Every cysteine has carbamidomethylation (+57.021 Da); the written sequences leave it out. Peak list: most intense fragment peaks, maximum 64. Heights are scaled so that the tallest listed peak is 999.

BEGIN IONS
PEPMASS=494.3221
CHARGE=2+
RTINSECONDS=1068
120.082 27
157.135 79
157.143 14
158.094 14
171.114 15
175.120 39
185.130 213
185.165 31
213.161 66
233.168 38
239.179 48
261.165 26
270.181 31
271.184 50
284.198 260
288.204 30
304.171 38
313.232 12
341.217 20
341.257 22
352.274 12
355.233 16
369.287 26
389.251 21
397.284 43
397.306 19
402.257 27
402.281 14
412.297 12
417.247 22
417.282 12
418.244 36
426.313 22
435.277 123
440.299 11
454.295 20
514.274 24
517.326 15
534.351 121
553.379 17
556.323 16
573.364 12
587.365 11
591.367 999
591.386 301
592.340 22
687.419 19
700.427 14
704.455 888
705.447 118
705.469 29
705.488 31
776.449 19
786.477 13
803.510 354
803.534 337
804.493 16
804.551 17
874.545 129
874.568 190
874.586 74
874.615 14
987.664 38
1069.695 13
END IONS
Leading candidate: LAVLGVFIR
P(correct): 0.99
Next best: nothing close
PTMs: none
Chemical formula: C48H82N12O10
Precursor error: +2.0 ppm
Cleavages seen: 8 of 8
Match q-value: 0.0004
Source protein: Carbonic anhydrase (A0A0K0EHV5)
Location: 172-180
Observed mass: 986.630 Da
What each peak is: y5 = 591.367, y6 = 704.455, y7 = 803.510, b3 = 284.198, b2 = 185.130, y8 = 874.545, y3 = 435.277, a2 = 157.135, internal VL = 213.161, b4 = 397.284, y1 = 175.120, y3-NH3 = 418.244, internal VL-CO = 185.165, internal VLG = 270.181, y2 = 288.204, y7^2+ = 402.257, immonium F = 120.082, a4 = 369.287, b5 = 454.295, internal AVLG = 341.217, y6-NH3 = 687.419, b6 = 553.379, internal AV = 171.114, b7 = 700.427, y1-NH3 = 158.094, y7-NH3 = 786.477

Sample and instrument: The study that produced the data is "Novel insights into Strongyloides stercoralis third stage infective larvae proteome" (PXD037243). The sample comes from Strongyloides stercoralis. The study characterises the proteome of Strongyloides stercoralis infective third-stage larvae (iL3) cultured from the stool of an infected person. Identified proteins were annotated by GO and InterPro terms and screened for low homology and predicted B-cell epitopes to propose serodiagnostic candidates. There is no comparison between conditions. Conditions of this sample: material: infective third-stage larvae (iL3); time: 3 days agar plate culture; extract: RapiGest SF in TEAB lysate, tryptic digest. The digesting enzyme was trypsin. Tandem mass spectra were obtained on TripleTOF 5600.